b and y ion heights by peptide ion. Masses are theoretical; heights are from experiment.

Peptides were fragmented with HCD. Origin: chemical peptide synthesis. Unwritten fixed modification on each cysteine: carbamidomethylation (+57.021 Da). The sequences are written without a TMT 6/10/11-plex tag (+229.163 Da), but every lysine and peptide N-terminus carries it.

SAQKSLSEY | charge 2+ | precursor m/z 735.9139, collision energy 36
182.081 / 40 = y1
311.124 / 10 = y2
317.202 / 290 = b1
388.239 / 230 = b2
398.156 / 10 = y3
437.282 / 310 = b4²⁺
480.798 / 639 = b5²⁺
516.298 / 310 = b3
537.340 / 629 = b6²⁺
580.856 / 689 = b7²⁺
645.377 / 999 = b8²⁺
873.556 / 80 = b4
955.530 / 180 = y6
960.588 / 50 = b5
1073.672 / 30 = b6
1083.588 / 110 = y7
1154.625 / 180 = y8
1160.704 / 20 = b7

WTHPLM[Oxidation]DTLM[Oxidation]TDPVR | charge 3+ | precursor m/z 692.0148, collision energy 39
175.119 / 230 = y1
274.187 / 10 = y2
327.682 / 210 = b3²⁺
371.240 / 999 = y3
376.208 / 60 = b4²⁺
416.250 / 200 = b1
432.750 / 90 = b5²⁺
486.267 / 50 = y4
506.268 / 40 = b6²⁺
517.297 / 370 = b2
563.781 / 50 = b7²⁺
587.315 / 60 = y5
614.305 / 20 = b8²⁺
654.356 / 529 = b3
734.350 / 30 = y6
847.434 / 20 = y7
864.493 / 20 = b5
948.482 / 20 = y8
1063.509 / 10 = y9

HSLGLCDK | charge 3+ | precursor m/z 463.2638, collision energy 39
184.118 / 80 = b1²⁺
227.634 / 150 = b2²⁺
246.155 / 20 = y2²⁺
284.176 / 60 = b3²⁺
312.687 / 410 = b4²⁺
326.170 / 140 = y3²⁺
367.229 / 410 = b1
369.229 / 30 = b5²⁺
376.276 / 999 = y1
454.261 / 619 = b2
491.303 / 759 = y2
567.345 / 220 = b3
624.367 / 959 = b4
651.333 / 759 = y3
737.451 / 110 = b5
764.417 / 50 = y4
821.439 / 100 = y5

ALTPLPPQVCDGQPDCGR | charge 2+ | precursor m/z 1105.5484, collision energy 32
175.119 / 40 = y1
232.140 / 20 = y2
301.207 / 310 = b1
392.171 / 470 = y3
414.291 / 519 = b2
507.198 / 20 = y4
515.339 / 999 = b3
604.251 / 170 = y5
612.392 / 20 = b4
694.788 / 20 = y12²⁺
725.476 / 849 = b5
732.309 / 20 = y6
743.314 / 430 = y13²⁺
789.331 / 649 = y7
822.529 / 30 = b6
848.383 / 40 = y15²⁺
898.906 / 30 = y16²⁺
904.358 / 20 = y8
1047.640 / 30 = b8
1064.388 / 60 = y9
1146.708 / 30 = b9
1163.457 / 30 = y10
1388.568 / 70 = y12
1421.766 / 80 = b11
1485.621 / 290 = y13
1606.846 / 20 = b13
1695.758 / 150 = y15
1796.805 / 30 = y16

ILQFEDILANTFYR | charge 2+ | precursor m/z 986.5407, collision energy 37
175.119 / 330 = y1
338.182 / 60 = y2
343.254 / 999 = b1
456.338 / 539 = b2
485.251 / 80 = y3
584.397 / 509 = b3
586.298 / 90 = y4
700.341 / 100 = y5
731.465 / 150 = b4
771.378 / 140 = y6
860.508 / 130 = b5
884.462 / 150 = y7
975.535 / 789 = b6
997.547 / 729 = y8
1088.619 / 330 = b7
1112.573 / 220 = y9
1201.703 / 170 = b8
1241.616 / 180 = y10
1272.740 / 100 = b9
1386.783 / 50 = b10
1388.684 / 320 = y11
1487.831 / 10 = b11
1516.743 / 210 = y12
1629.827 / 430 = y13
1797.962 / 50 = b13

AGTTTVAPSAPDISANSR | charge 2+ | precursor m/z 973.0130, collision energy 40
175.119 / 290 = y1
262.151 / 110 = y2
301.207 / 360 = b1
358.229 / 270 = b2
376.194 / 70 = y3
447.231 / 100 = y4
459.276 / 340 = b3
534.263 / 150 = y5
560.324 / 390 = b4
647.347 / 999 = y6
661.372 / 729 = b5
760.440 / 440 = b6
762.374 / 30 = y7
831.477 / 390 = b7
859.427 / 140 = y8
930.464 / 50 = y9
1015.562 / 50 = b9
1017.496 / 40 = y10
1086.599 / 40 = b10
1114.549 / 230 = y11
1185.586 / 130 = y12
1284.654 / 40 = y13
1298.679 / 20 = b12
1385.702 / 30 = y14
1486.750 / 20 = y15
1644.819 / 20 = y17
1770.907 / 10 = b17